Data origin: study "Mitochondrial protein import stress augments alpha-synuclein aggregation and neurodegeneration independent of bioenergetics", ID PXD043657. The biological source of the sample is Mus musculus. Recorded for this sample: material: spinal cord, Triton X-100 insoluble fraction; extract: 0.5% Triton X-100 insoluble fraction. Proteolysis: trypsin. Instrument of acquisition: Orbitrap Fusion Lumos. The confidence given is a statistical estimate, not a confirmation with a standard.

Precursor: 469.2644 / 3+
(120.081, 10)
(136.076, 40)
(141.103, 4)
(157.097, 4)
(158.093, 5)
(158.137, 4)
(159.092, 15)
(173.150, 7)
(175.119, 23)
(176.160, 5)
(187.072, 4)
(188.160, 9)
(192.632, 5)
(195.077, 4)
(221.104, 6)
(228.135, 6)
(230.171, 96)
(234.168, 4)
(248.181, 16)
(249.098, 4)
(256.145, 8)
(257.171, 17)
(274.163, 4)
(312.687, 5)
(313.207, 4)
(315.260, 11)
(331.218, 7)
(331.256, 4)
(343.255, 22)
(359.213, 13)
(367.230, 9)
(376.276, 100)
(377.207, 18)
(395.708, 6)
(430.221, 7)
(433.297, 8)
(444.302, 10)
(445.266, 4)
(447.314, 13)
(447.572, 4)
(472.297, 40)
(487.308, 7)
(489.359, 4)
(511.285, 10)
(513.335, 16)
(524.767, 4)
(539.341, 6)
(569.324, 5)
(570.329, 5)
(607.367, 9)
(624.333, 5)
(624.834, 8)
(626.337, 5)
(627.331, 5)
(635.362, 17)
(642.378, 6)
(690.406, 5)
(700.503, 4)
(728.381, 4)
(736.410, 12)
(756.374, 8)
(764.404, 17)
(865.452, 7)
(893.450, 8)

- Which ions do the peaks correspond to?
  Y immonium 136.076, cleaved tag 230.171, y2(2+) 257.171, y3-H2O(2+) 312.687, a1 315.260, b1 343.255, y1 376.276, y4-H2O(2+) 377.207, a2 444.302, b2 472.297, y2 513.335, a3 607.367, b3 635.362, y3 642.378, a4 736.410, b4 764.404, a5 865.452, b5 893.450

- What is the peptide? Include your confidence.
  [+229.1629]-LEYEEHK[+229.1629]
Conf.: very high, 99%

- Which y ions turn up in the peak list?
  y1, y2 and y3.

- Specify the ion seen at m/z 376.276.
  m/z 376.276 is y1: the last residue (K), charge 1+.